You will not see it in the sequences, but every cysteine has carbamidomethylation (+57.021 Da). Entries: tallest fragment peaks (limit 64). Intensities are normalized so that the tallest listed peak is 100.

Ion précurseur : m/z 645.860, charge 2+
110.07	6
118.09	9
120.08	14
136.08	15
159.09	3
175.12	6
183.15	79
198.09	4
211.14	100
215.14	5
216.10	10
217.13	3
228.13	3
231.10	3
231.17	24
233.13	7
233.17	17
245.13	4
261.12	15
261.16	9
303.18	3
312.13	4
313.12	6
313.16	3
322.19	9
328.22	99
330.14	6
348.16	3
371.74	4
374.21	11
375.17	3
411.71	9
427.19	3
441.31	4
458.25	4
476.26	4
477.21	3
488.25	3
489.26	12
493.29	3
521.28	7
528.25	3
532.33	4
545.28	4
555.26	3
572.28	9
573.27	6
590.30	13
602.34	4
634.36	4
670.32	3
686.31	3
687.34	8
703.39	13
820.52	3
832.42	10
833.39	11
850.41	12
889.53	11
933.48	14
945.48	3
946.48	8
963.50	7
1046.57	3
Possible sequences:
1) FINTNPYIPLV (almost certain)
Modifications: none
Molecular formula: C63H95N13O16
Calculated mass: 1289.7020 Da
Bond coverage: 7 of 10
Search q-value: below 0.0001
Source protein: Helix-turn-helix transcriptional regulator (GPY51_03125, A0A6L9JN96)
Protein positions: 155-165
Neutral mass: 1289.705 Da
Stretches of unproven order: F1-I2, N3-N5
Labelled peaks:
y1: 118.09
imm. F: 120.08
imm. Y: 136.08
IP-CO internal: 183.15
NT-H2O internal: 198.09
IP internal: 211.14
NT internal: 216.10
IN internal: 228.13
y2: 231.17
PY-CO internal: 233.13
a2: 233.17
PY internal: 261.12
b2: 261.16
NTN-H2O internal: 312.13
TNP internal: 313.16
y3: 328.22
NTN internal: 330.14
PYI internal: 374.21
NPY internal: 375.17
NTNP internal: 427.19
y4: 441.31
b4-H2O: 458.25
NPYI internal: 488.25
b5-H2O: 572.28
b5: 590.30
b6-NH3: 670.32
b6: 687.34
b7-NH3: 833.39
b7: 850.41
b8-H2O: 945.48
b8-NH3: 946.48
b8: 963.50
Likely also present: LAHPIIPFITETIWQR [z=3] - y1 175.12, y2 303.18, b3 322.19, y3 489.26, b5 532.33, y4 602.34, y5 703.39, y6 832.42, b8 889.53, y7 933.48, y8 1046.57

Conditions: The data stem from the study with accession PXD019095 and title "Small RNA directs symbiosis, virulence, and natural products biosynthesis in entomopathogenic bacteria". Species: Photorhabdus laumondii. Protein cleavage by trypsin. The instrument in this experiment was Q Exactive.